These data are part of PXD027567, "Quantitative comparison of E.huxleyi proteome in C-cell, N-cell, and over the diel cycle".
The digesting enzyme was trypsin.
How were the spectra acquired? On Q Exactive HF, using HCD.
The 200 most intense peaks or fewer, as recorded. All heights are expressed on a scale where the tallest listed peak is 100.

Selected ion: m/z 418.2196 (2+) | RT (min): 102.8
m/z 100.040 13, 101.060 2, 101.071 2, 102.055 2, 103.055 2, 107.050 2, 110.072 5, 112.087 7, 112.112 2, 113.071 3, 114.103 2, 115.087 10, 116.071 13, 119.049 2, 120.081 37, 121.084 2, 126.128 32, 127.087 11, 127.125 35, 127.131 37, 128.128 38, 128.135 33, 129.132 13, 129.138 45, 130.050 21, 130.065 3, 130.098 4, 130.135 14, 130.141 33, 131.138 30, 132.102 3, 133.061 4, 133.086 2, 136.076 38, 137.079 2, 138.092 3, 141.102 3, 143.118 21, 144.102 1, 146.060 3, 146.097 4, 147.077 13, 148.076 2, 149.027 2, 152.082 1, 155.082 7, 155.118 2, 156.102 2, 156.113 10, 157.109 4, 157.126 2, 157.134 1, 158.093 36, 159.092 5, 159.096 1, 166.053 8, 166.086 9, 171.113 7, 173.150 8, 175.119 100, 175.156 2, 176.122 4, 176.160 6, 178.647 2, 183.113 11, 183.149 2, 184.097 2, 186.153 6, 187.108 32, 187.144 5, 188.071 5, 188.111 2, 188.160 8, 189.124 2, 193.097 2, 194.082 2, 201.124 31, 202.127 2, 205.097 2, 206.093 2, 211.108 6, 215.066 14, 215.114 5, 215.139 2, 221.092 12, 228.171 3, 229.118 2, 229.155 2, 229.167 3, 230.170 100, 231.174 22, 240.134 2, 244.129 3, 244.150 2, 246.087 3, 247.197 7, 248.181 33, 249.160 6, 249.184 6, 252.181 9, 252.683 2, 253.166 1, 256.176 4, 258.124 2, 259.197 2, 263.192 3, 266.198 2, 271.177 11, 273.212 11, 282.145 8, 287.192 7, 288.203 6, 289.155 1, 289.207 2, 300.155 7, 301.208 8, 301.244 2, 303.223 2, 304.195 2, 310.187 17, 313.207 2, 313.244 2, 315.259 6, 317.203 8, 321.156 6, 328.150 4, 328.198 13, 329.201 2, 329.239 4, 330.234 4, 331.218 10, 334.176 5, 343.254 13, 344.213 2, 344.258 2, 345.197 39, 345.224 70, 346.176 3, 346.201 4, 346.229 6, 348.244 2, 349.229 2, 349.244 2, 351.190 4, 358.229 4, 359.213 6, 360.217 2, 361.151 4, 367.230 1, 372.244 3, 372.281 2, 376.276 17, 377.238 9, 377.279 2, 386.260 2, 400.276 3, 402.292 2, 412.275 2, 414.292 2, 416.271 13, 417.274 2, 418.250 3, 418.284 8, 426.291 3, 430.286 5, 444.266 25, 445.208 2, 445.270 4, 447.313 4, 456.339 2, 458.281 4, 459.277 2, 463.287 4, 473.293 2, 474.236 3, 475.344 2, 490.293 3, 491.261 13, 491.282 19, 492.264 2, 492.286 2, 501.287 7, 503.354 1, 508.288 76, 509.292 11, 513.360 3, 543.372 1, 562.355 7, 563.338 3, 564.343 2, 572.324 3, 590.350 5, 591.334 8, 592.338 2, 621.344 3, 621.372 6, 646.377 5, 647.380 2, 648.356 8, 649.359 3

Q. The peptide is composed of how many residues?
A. Residue count: 7.

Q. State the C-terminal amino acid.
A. Arginine [R].

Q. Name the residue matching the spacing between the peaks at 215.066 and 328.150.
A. Observed 113.084, residue mass 113.084, matched to leucine or isoleucine (L/I).

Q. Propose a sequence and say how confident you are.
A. (ac)-GDLYGLR - near certain

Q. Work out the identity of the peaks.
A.
175.119 y1
288.203 y2
345.224 y3
508.288 y4
621.372 y5
100.040 b1
215.066 b2
328.150 b3
157.109 y1-18
158.093 y1-17
271.177 y2-17
328.198 y3-17
491.261 y4-17
300.155 a3
334.176 internal-LYG
112.087 Imm-R-17
136.076 Imm-Y
126.128 reporter ion
127.125 reporter ion
127.131 reporter ion
128.128 reporter ion
128.135 reporter ion
129.132 reporter ion
129.138 reporter ion
130.135 reporter ion
130.141 reporter ion
131.138 reporter ion
137.079 Imm-Y isotope
159.096 y1-17 isotope
176.122 y1 isotope
289.207 y2 isotope
329.201 y3-17 isotope
346.229 y3 isotope
492.264 y4-17 isotope
509.292 y4 isotope

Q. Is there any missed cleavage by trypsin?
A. No site was missed.

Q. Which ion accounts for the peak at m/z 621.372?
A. Assignment for m/z 621.372: y5, i.e. the last 5 residues (LYGLR), charge 1+.

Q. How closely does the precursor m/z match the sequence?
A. The error is +1.3 ppm, given a calculated m/z of 418.2191.

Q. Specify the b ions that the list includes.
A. b1, b2 and b3.